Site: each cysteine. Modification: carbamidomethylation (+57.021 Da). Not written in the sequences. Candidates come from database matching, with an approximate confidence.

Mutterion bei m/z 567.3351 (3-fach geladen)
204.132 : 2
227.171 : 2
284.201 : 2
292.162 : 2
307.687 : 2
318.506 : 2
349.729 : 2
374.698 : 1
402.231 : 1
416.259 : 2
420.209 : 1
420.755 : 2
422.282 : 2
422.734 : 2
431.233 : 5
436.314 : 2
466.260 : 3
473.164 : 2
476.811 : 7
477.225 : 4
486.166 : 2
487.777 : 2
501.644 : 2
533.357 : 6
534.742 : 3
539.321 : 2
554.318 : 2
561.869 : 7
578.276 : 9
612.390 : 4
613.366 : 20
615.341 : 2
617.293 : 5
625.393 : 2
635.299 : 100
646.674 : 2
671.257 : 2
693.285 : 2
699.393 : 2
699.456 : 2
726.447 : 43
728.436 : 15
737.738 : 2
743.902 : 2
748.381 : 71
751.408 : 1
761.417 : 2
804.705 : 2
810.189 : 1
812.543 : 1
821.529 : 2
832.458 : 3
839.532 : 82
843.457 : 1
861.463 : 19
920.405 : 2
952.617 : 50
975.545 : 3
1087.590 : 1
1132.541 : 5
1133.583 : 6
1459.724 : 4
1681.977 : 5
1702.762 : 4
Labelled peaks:
- y2, 204.132
- y8(2+), 374.698
- y4, 420.209
- y9(2+), 431.233
- b7(2+), 476.811
- y5, 477.225
- y10(2+), 487.777
- b8(2+), 533.357
- b9(2+), 561.869
- y6, 578.276
- b10(2+), 612.390
- b4, 613.366
- y7-18, 617.293
- y7, 635.299
- b5, 726.447
- y8, 748.381
- b6-18, 821.529
- b6, 839.532
- y9-18, 843.457
- y9, 861.463
- b7, 952.617
Sequences that fit: {"RELK[+86.0368]LLLLGTGESGK": 0.90}
Chemical formula: C75H134N20O24
Intensity explained: 80%
Measured neutral mass: 1698.983 Da
Order not fixed by the main ion series: R1-K4, E12-S13, G14-K15

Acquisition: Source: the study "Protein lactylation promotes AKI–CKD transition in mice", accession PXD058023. Sample origin: Mus musculus. The sample: material: kidney. The protein sample was treated with trypsin for digestion. Source instrument: timsTOF Pro. Processing: isotope clusters collapsed and converted to charge 1; other peaks left as measured.